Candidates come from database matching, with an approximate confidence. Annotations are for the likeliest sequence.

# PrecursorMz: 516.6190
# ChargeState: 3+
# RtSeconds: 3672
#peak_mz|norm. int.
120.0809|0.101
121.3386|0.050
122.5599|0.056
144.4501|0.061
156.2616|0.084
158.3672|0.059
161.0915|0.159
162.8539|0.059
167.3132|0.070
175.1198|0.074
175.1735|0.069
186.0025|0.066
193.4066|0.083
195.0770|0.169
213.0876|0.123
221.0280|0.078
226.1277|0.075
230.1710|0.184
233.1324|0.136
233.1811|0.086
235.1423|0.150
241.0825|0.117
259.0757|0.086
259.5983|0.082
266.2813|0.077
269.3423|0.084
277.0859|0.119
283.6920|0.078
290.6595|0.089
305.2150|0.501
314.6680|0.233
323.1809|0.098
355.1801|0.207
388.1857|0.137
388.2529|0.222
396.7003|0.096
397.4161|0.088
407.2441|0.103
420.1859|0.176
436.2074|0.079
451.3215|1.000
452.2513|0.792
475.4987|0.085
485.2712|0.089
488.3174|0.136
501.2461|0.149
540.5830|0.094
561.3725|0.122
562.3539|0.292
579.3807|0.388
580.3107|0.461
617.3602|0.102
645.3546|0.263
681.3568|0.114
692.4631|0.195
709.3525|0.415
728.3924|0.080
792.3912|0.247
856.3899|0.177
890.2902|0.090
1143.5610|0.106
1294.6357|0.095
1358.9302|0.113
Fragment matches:
451.3215	y1
452.2513	b1
305.2150	intact tag
580.3107	b2
709.3525	b3
579.3807	y2
562.3539	y2-NH3
645.3546	b3-CH4SO
792.3912	b4-CH4SO
692.4631	y3
856.3899	b4
561.3725	y2-H2O
681.3568	a3
Potential peptides:
- [+304.2071]-M[+15.9949]QEM[+15.9949]LQK[+304.2071]	0.99
Mods: a TMTpro tag on the N-terminus, oxidation on M1, oxidation on M4 and a TMTpro tag on K7
Elemental formula: C53[13C]14H116N12[15N]4O20S2
Theoretical neutral mass: 1546.8344 Da
Mass error: +0.5 ppm
Source protein: Septin-5 (Septin5, Q9Z2Q6)
Position in protein: 355-361
Taxon: Mus musculus
Stretches of unproven order: none

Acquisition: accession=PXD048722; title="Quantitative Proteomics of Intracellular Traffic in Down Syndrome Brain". The sample originates from Mus musculus. The sample: strain: Ts65Dn x B6C3F1 offspring; material: cerebral cortex synaptic fraction; extract: Triton-insoluble synaptic fraction. Proteolysis was carried out with trypsin. Analysis was carried out on Orbitrap Fusion.